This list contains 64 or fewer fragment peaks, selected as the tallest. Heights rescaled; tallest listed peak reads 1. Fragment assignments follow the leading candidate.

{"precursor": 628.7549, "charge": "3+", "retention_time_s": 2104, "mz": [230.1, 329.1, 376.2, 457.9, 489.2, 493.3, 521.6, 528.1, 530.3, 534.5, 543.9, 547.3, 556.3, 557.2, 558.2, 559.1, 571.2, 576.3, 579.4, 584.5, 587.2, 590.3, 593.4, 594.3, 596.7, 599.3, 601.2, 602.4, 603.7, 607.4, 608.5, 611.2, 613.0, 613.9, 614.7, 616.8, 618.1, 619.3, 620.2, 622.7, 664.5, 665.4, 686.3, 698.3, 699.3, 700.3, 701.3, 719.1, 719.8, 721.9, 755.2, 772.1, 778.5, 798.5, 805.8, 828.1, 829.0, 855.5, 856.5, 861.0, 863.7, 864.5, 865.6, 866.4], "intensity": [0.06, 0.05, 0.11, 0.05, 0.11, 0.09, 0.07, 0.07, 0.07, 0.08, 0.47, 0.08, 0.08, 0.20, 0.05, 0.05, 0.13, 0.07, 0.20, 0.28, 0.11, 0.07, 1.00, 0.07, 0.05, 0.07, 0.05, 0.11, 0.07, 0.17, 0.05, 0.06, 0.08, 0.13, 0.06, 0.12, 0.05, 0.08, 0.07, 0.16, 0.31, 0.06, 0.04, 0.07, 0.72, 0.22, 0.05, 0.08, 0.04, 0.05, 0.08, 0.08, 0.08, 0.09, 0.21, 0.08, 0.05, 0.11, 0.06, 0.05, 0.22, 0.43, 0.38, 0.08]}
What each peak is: {"376.2": "y1 +K[+229.1629]", "489.2": "y2 +I", "602.4": "y3 +I", "699.3": "y4 +P", "798.5": "y5 +V", "664.5": "y8^2 +K[+229.1629]AT", "721.9": "y9^2 +D", "778.5": "y10^2 +L", "329.1": "b1 +[+229.1629]-V", "557.2": "b3 +LD", "493.3": "b5^2 +K[+229.1629]A", "543.9": "b6^2 +T", "593.4": "b7^2 +V", "584.5": "b7-H2O^2", "622.7": "precursor-H2O^3", "558.2": "b3 iso1", "700.3": "y4 iso1"}
Sequence: [+229.1629]-VLDK[+229.1629]ATVPIIK[+229.1629]
Certainty: very strong
Elemental formula: C80[13C]12H161N16[15N]3O21
Theoretical neutral mass: 1883.2428 Da
Explained intensity: 47%
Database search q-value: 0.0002
Observed mass: 1883.243 Da
Residues whose order the peaks leave open: K4-A5

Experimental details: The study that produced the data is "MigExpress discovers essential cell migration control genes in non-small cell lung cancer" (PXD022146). Derived from Homo sapiens. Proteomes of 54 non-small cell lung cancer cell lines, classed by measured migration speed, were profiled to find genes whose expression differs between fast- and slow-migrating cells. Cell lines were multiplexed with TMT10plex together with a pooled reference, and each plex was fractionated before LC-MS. Recorded for this sample: material: cultured cells (cell lysate); medium: RPMI with 10% FBS. Digestion was done with trypsin. Fragmentation was carried out by CID, with Orbitrap Fusion Lumos as the instrument. Expect fragment mass errors of up to 0.5 m/z.